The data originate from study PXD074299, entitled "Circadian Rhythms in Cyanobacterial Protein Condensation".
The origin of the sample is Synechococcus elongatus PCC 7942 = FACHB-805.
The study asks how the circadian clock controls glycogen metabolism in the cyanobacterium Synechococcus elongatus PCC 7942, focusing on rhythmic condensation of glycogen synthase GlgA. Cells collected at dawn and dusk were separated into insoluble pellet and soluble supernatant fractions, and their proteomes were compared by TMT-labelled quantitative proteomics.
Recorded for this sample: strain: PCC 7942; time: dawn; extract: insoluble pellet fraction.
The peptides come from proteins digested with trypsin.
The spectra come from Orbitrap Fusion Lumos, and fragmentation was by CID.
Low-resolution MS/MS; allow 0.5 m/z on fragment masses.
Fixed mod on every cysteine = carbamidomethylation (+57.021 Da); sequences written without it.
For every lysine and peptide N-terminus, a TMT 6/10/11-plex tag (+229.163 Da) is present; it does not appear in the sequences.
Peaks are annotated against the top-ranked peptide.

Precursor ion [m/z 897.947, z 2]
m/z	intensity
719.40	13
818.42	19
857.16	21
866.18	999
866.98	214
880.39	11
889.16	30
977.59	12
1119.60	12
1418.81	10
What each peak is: y8 (719.40) | y9 (818.42) | y12 (1119.60) | b7 (977.59) | precursor-H2O++ (889.16)
Candidate: M[Oxidation]LGETAEVSTGGGQGR
Estimated probability: 90%
Molecular formula: C69[13C]4H124N21[15N]O28S
Calculated mass: 1793.8781 Da
Observed mass: 1793.879 Da
Residues the ladder does not order: M1-E4, T5-E7, S9-R16